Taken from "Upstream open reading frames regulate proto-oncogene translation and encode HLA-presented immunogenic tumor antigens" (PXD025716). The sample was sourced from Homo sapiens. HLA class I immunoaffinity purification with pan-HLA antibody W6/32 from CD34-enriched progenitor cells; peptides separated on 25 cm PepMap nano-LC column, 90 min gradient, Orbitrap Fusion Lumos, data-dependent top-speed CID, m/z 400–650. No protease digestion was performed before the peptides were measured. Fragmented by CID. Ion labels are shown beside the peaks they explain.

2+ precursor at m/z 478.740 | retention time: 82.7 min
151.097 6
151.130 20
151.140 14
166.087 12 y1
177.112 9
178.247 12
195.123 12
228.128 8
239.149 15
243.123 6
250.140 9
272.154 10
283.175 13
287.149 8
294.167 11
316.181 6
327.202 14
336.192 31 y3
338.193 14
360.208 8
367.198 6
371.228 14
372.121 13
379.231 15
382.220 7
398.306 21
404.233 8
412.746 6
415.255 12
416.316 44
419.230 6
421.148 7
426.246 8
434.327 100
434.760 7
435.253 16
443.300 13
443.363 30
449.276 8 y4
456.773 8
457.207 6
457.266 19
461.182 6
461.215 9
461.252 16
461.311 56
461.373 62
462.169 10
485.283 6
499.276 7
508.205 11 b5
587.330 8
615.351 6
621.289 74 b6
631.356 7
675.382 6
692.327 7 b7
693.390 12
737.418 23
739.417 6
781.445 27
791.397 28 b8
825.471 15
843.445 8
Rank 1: DYTGALAVF (confidence 0.95)
PTMs: none
Molecular formula: C45H65N9O14
Theoretical neutral mass: 955.4651 Da
Bond coverage: 4 of 8
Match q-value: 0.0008
Source protein: 40-kDa huntingtin-associated protein (F8A1, P23610)